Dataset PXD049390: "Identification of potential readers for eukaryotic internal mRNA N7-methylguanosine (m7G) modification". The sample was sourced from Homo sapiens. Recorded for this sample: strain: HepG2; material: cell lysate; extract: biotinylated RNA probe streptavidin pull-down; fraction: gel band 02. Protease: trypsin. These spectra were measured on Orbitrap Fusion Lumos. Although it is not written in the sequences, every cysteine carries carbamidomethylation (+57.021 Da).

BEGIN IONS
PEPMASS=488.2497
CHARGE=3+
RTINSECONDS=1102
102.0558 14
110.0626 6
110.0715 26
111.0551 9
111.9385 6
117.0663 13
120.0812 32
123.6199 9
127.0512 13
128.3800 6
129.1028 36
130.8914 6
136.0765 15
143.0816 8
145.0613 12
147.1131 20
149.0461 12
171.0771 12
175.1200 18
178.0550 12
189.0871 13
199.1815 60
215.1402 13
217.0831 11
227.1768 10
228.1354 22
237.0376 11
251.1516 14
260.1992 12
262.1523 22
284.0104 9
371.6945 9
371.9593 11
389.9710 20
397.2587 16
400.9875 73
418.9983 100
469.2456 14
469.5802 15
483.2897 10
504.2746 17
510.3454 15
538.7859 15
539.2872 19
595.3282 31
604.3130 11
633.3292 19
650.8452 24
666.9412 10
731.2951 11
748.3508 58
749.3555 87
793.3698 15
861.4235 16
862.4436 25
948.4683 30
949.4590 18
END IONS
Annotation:
ion	m/z
y1	147.1131
y2	260.1992
y3	397.2587
y4	510.3454
y7	948.4683
y8(2+)	538.7859
y9(2+)	595.3282
y11(3+)	469.2456
b2	145.0613
y1-H2O	129.1028
y10-H2O(2+)	650.8452
b2-H2O	127.0512
a2	117.0663
E immonium	102.0558
H immonium	110.0715
Y immonium	136.0765
y11(3+) iso1	469.5802
y8(2+) iso1	539.2872
ID: GSELKDCYIHLK, 99%
Modified residues: only the fixed ones | Calculated monoisotopic mass: 1461.7286 Da | Mass error: -0.9 ppm | Backbone bonds with an ion: 9 of 11 | Source protein: PR domain zinc finger protein 10 (PRDM10, Q9NQV6) | Position in protein: 243-254 | Protein's organism: Homo sapiens | Precursor neutral mass: 1461.727 Da | Order not shown by the fragments: D6-Y8